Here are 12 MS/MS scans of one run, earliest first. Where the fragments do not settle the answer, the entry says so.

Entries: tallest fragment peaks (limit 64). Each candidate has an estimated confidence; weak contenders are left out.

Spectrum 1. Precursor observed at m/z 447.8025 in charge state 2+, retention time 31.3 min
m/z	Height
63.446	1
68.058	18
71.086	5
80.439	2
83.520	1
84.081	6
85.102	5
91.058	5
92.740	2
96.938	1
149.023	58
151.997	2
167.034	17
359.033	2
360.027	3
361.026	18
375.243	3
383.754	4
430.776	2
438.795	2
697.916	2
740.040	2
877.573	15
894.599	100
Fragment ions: nothing assigned
Proposed peptides: unidentified

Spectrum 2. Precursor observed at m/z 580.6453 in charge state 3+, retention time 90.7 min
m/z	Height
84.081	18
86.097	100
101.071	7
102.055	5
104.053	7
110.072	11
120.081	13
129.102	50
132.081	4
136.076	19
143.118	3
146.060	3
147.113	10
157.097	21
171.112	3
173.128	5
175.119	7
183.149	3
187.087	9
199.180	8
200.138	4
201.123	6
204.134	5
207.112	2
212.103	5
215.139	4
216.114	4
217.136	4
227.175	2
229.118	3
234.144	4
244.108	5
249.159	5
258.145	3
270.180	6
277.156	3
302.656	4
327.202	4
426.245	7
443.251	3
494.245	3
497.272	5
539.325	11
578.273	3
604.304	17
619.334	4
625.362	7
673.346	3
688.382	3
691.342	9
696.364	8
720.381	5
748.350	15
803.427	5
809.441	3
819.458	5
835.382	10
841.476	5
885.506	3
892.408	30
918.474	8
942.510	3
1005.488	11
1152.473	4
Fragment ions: nothing assigned
Proposed peptides: unknown

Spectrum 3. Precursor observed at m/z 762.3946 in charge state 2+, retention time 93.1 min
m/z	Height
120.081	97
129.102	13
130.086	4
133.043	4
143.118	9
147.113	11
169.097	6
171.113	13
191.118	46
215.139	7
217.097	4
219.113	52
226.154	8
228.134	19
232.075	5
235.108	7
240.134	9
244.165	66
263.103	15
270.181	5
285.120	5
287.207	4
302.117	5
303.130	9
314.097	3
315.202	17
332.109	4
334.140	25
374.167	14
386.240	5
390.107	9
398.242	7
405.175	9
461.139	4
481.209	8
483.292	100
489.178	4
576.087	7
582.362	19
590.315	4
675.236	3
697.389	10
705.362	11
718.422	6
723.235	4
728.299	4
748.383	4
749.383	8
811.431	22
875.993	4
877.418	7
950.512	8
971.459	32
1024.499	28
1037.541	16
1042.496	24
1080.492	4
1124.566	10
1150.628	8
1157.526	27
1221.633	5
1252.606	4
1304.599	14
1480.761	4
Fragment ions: nothing assigned
Proposed peptides: unassigned
Part of the spectrum fits: FAFDAC[Carbamidomethyl]NDVPAAPK, charge 2, m/z 761.85; its peaks: 147.11 [y1], 219.11 [b2], 244.17 [y2], 315.20 [y3], 386.24 [y4], 481.21 [b4], 483.29 [y5], 582.36 [y6], 697.39 [y7], 811.43 [y8], 971.46 [y9], 1042.50 [y10], 1157.53 [y11], 1304.60 [y12]

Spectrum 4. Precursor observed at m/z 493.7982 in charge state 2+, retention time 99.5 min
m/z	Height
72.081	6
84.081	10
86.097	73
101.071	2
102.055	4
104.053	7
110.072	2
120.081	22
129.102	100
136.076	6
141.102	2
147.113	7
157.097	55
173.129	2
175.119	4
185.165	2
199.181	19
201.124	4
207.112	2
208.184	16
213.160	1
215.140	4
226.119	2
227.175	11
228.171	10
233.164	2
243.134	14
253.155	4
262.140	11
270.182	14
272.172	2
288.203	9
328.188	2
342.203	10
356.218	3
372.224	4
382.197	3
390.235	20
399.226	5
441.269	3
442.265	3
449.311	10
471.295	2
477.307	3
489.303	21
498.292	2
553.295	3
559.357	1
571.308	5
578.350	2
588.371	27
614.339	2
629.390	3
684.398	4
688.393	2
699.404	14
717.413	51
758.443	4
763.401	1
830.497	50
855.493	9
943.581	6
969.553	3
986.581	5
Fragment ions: 147.11 [y1], 262.14 [y2], 390.24 [y3], 489.30 [y4], 717.41 [y6], 830.50 [y7], 157.10 [b2], 270.18 [b3], 498.29 [b5], 372.22 [y3-H2O], 471.30 [y4-H2O], 699.40 [y6-H2O], 129.10 [a2], 986.58 [precursor], 185.17 [int(VL-CO)], 213.16 [int(VL)], 228.17 [int(VK)], 328.19 [int(VLD)], 342.20 [int(LDL)], 441.27 [int(VLDL)], 72.08 [V immonium], 84.08 [K-NH3 immonium], 86.10 [L/I immonium]
Proposed peptides:
- GVLDLVKDK, 65%

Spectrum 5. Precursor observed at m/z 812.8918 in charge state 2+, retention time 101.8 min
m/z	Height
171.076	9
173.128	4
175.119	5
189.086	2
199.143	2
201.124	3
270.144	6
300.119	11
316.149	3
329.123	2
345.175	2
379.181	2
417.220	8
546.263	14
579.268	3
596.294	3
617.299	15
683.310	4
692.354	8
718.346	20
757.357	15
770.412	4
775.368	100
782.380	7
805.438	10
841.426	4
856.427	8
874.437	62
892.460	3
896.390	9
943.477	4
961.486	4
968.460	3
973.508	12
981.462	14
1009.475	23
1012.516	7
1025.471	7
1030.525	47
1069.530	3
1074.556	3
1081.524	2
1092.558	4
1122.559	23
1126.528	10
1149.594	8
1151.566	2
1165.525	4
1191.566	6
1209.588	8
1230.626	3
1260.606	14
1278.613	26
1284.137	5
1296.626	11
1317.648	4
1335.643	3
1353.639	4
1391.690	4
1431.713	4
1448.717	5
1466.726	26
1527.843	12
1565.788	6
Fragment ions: 175.12 [y1], 1012.52 [y10], 1069.53 [y11], 1466.73 [y15], 1009.48 [b11], 1122.56 [b12], 1209.59 [b13], 1296.63 [b14], 1353.64 [b15], 1448.72 [y15-H2O], 1191.57 [b13-H2O], 1278.61 [b14-H2O], 1335.64 [b15-H2O]
Proposed peptides:
- GTTPQAGDPPSLSSGPR, 25%

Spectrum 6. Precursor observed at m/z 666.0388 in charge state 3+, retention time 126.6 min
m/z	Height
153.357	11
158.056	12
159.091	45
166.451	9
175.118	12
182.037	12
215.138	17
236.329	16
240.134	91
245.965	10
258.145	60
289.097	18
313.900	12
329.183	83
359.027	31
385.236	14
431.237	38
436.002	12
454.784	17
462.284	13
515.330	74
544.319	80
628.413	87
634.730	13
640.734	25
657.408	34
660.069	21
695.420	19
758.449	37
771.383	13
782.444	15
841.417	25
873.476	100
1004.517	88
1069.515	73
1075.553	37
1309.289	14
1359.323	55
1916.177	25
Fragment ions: 175.12 [y1], 515.33 [y5], 628.41 [y6], 841.42 [b7], 1069.52 [b9], 329.18 [a3], 159.09 [W immonium]
Proposed peptides:
- IQDRQEAIDWLLGLAVR, 90%

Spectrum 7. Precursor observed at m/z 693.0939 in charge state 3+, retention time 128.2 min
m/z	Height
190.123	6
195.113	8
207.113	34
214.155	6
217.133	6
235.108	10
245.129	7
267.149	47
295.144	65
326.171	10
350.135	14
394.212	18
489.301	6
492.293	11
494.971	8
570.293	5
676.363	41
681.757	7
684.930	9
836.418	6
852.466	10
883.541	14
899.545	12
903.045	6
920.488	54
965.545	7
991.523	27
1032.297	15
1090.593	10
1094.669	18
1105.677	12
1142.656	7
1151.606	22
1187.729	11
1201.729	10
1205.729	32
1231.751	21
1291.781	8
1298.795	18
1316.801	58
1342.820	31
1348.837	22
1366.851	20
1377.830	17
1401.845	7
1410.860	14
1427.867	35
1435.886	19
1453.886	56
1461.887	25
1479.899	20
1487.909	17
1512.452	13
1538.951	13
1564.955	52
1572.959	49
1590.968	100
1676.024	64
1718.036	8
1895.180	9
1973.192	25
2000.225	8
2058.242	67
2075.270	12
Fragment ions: nothing assigned
Proposed peptides: none found

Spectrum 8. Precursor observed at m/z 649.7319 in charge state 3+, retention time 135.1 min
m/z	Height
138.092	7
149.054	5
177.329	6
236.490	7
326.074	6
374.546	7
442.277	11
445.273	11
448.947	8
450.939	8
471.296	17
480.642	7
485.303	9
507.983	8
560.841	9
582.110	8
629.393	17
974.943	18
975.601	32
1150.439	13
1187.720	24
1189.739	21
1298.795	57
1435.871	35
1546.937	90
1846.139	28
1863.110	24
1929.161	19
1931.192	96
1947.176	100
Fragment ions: nothing assigned
Proposed peptides: unassigned

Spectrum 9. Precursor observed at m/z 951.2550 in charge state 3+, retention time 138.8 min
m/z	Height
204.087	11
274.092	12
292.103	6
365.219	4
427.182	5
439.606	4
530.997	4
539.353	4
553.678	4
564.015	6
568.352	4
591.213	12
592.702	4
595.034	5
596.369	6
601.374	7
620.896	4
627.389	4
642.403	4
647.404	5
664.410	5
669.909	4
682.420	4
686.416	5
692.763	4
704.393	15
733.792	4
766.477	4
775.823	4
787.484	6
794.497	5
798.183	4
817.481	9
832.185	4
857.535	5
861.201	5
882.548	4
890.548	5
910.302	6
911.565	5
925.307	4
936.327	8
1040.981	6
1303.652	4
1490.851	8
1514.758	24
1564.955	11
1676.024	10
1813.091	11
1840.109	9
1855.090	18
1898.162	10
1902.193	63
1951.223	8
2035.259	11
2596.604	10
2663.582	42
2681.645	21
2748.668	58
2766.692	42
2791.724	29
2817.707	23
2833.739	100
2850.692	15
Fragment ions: nothing assigned
Proposed peptides: no reliable match

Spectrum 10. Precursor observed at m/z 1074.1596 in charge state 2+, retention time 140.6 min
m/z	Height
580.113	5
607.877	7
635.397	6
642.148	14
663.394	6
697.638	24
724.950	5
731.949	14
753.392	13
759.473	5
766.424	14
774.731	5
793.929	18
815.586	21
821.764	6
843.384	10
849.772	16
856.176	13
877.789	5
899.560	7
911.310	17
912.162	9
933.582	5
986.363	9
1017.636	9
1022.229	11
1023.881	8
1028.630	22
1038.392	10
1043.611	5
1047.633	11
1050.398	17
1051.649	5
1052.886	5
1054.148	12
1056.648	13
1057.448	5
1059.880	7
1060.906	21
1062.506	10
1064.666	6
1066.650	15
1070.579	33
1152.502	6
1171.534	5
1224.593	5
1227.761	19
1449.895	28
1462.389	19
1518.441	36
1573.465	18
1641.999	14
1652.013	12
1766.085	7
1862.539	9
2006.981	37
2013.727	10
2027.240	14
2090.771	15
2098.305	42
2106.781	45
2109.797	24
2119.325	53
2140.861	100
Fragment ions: nothing assigned
Proposed peptides: no peptide assigned

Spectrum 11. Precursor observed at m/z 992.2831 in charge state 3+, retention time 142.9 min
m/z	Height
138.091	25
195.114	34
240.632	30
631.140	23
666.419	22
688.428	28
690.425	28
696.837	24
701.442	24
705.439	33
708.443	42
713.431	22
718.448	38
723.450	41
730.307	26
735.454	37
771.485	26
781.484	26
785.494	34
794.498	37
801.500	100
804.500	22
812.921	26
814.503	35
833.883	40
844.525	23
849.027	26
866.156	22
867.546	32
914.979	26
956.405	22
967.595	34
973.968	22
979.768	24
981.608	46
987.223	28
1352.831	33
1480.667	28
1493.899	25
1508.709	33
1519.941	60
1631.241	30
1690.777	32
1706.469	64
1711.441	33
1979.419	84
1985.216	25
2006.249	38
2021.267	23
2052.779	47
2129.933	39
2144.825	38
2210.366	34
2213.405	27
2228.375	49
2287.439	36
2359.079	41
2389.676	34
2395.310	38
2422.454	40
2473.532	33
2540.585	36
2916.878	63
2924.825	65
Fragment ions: nothing assigned
Proposed peptides: unassigned

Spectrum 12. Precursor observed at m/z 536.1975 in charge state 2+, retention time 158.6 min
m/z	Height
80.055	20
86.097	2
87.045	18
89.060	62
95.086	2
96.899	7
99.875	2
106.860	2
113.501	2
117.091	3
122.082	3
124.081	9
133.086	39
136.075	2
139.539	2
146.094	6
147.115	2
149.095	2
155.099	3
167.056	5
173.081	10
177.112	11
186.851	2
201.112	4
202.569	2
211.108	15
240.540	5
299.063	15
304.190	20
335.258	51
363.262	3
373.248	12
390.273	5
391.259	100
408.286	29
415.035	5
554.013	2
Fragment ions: nothing assigned
Proposed peptides: unknown

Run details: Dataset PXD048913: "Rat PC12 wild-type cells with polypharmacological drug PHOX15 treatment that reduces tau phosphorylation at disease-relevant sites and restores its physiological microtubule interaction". Organism: Rattus norvegicus. Peptides were generated by digestion with trypsin. Mass spectrometer used: Q Exactive.